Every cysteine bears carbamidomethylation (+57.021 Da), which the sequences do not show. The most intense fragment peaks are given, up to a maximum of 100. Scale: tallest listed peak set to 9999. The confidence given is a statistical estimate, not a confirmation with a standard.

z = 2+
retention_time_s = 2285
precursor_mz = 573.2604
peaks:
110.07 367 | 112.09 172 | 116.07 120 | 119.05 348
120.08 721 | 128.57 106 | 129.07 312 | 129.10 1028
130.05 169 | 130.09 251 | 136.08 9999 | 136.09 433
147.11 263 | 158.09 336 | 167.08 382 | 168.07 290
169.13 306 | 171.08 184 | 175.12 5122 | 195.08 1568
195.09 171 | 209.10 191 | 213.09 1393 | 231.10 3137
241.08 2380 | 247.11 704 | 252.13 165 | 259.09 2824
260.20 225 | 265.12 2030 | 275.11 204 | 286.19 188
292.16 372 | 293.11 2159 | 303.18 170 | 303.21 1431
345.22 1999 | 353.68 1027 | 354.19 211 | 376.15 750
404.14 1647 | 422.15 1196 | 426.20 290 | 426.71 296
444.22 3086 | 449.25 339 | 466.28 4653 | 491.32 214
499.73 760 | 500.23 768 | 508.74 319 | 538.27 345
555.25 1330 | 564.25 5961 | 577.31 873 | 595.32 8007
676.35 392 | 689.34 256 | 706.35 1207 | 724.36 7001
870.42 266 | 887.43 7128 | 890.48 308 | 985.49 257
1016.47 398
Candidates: {"EEYEEYKR": 0.99}
Elemental formula: C50H72N12O19; Precursor mass error: +2.2 ppm; Matched intensity: 81%; Protein: Protein FAM221A (FAM221A, A4D161); Observed mass: 1144.506 Da; Order not shown by the fragments: none
Ions assigned: 112.09 immonium R-NH3 | 136.08 immonium Y | 158.09 y1-NH3 | 175.12 y1 | 231.10 a2 | 241.08 b2-H2O | 259.09 b2 | 265.12 EY-CO internal | 286.19 y2-NH3 | 292.16 YK internal | 293.11 EY internal | 303.21 y2 | 353.68 y5-H2O²⁺ | 404.14 b3-H2O | 422.15 b3 | 444.22 y6²⁺ | 449.25 y3-NH3 | 466.28 y3 | 499.73 y7-H2O²⁺ | 500.23 y7-H2O²⁺ M+1 | 508.74 y7²⁺ | 564.25 precursor-H2O²⁺ | 577.31 y4-H2O | 595.32 y4 | 706.35 y5-H2O | 724.36 y5 | 887.43 y6 | 1016.47 y7

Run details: The sample under study is from Homo sapiens. Acquired with HCD fragmentation.